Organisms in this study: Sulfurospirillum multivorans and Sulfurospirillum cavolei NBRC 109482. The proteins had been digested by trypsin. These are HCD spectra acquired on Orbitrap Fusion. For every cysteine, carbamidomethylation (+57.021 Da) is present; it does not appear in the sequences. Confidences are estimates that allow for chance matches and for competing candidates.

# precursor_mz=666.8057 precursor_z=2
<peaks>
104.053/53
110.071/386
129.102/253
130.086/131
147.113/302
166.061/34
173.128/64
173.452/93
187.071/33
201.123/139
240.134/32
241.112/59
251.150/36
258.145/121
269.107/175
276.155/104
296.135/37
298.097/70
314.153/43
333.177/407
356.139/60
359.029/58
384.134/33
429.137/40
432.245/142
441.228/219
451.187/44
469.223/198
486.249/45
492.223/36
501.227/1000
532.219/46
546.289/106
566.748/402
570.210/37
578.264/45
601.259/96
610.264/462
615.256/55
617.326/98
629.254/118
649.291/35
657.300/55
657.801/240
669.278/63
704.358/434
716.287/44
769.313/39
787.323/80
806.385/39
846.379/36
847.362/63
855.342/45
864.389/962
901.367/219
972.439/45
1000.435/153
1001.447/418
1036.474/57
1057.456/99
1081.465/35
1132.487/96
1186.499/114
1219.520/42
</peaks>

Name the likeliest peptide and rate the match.
* LSMHCSANVGEK [99%]

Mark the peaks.
- 104.053: Imm-M
- 110.071: Imm-H
- 129.102: y1-H2O
- 130.086: y1-NH3
- 147.113: y1
- 173.128: a2
- 187.071: int GE
- 201.123: b2
- 241.112: int MH-CO
- 258.145: y2-H2O
- 269.107: int MH
- 276.155: y2
- 298.097: int HC
- 314.153: b3-H2O
- 333.177: y3
- 356.139: int SMH
- 429.137: int MHC
- 432.245: y4
- 441.228: a4
- 451.187: b8(2+)
- 469.223: b4
- 492.223: y9-H2O(2+)
- 501.227: y9(2+)
- 546.289: y5
- 566.748: y10(2+)
- 601.259: y11-H2O(2+)
- 610.264: y11(2+)
- 617.326: y6
- 629.254: b5
- 657.801: p-H2O(2+)
- 704.358: y7
- 716.287: b6
- 769.313: b7-H2O
- 787.323: b7
- 846.379: y8-H2O
- 847.362: y8-NH3
- 864.389: y8
- 901.367: b8
- 972.439: a9
- 1000.435: b9
- 1001.447: y9
- 1057.456: b10
- 1132.487: y10
- 1186.499: b11
- 1219.520: y11